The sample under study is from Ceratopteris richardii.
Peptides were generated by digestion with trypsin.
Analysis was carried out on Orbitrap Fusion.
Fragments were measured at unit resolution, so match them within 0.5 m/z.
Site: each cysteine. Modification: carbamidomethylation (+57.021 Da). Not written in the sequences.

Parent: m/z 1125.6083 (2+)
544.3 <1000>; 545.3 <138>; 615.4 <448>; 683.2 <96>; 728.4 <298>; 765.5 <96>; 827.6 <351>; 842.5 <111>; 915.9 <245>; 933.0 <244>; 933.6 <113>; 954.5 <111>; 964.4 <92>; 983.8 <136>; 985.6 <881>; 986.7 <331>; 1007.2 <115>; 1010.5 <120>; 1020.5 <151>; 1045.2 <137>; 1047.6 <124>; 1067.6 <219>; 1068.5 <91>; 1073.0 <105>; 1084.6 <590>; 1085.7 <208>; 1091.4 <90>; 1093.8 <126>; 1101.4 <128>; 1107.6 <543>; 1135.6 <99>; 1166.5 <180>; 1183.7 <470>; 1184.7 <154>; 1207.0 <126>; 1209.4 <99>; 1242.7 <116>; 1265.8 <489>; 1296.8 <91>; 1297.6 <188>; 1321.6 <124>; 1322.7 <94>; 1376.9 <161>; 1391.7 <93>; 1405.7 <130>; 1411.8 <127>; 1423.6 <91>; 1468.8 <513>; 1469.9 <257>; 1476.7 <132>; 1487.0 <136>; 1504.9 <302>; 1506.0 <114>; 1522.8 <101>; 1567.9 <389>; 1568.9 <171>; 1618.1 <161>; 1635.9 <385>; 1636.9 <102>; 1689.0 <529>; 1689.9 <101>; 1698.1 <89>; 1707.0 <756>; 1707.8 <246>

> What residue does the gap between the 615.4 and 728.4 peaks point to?
Gap: 113.0 | Match: leucine or isoleucine (L/I) | Residue mass: 113.1

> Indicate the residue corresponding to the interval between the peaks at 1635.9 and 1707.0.
Spacing 71.1 -> alanine (A), residue mass 71.0.

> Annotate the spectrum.
y5 at 544.3; y6 +A at 615.4; y7 +L at 728.4; y8 +V at 827.6; y10 +GT at 985.6; y11 +V at 1084.6; y12 +V at 1183.7; y13 +I at 1296.8; y14 +D at 1411.8; y15 +G at 1468.8; y16 +V at 1567.9; y19^2 +PAE at 933.0; b7 at 683.2; b10 +VGD at 954.5; b11 +I at 1067.6; b13 +VV at 1265.8; b15 +GT at 1423.6; b16 +V at 1522.8; b17 +L at 1635.9; b18 +A at 1707.0; b8-NH3 at 765.5; b15-H2O at 1405.7; b16-H2O at 1504.9; b18-H2O at 1689.0; y5 isotope at 545.3; y10 isotope at 986.7; b11 isotope at 1068.5; y11 isotope at 1085.7; y12 isotope at 1184.7; y15 isotope at 1469.9; b16-H2O isotope at 1506.0; y16 isotope at 1568.9; b17 isotope at 1636.9; b18-H2O isotope at 1689.9; b18 isotope at 1707.8

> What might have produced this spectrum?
{"TGLNPAEVGDIVVGTVLAPGSQR": "99%"}

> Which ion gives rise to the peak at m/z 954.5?
m/z 954.5 represents b10, namely the first 10 residues (TGLNPAEVGD), charge 1+.

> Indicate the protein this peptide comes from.
acetyl-CoA C-acyltransferase (KP509_09G065900, A0A8T2U218), residues 86 to 108.

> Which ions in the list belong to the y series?
y5, y6, y7, y8, y10, y11, y12, y13, y14, y15, y16 and y19.